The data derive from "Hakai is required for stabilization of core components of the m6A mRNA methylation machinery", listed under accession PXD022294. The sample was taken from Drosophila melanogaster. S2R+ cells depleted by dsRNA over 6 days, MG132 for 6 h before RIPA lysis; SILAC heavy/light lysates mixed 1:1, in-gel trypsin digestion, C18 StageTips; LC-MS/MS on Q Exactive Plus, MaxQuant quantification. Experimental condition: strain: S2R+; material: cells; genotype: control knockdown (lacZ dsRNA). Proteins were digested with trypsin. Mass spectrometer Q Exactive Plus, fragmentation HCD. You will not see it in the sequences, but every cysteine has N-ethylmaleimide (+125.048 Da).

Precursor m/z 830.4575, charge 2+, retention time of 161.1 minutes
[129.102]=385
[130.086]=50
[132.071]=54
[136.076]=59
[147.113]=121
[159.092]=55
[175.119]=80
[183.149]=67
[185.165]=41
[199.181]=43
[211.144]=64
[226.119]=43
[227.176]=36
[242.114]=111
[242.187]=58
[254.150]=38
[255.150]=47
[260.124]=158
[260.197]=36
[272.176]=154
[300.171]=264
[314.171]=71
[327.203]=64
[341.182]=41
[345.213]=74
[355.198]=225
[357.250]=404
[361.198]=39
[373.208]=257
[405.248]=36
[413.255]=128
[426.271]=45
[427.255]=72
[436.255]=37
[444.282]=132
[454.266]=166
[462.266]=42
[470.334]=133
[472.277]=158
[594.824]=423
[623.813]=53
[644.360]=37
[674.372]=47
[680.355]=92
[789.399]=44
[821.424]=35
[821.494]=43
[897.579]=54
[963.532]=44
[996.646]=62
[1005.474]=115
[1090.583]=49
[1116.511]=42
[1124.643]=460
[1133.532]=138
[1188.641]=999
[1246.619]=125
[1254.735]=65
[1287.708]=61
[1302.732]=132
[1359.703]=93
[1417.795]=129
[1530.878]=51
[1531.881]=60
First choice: TGTLVPQQM[Oxidation]ILSSLR
Posterior probability: 0.90
PTMs: oxidation on M9; Elemental formula: C71H126N20O23S; Calculated monoisotopic mass: 1658.9025 Da; Explained intensity: 47%; Residues the ladder does not order: T1-T3, P6-Q7, Q8-L11, S12-L14
Ions assigned: 175.119 y1 | 242.114 b3-H2O | 260.124 b3 | 345.213 a4 | 355.198 b4-H2O | 373.208 b4 | 444.282 a5 | 454.266 b5-H2O | 462.266 y4 | 472.277 b5 | 594.824 y10++ | 644.360 y11++ | 680.355 b7-NH3 | 963.532 y8 | 1124.643 y10-CH4SO | 1188.641 y10 | 1287.708 y11
Another precursor seems to contribute: KLYEEVNTLVLPIK [z=2] - 147.113 y1 | 242.187 b2 | 260.197 y2 | 357.250 y3 | 405.248 b3 | 470.334 y4 | 897.579 y8 | 996.646 y9 | 1090.583 b9 | 1254.735 y11 | 1302.732 b11 | 1417.795 y12 | 1530.878 y13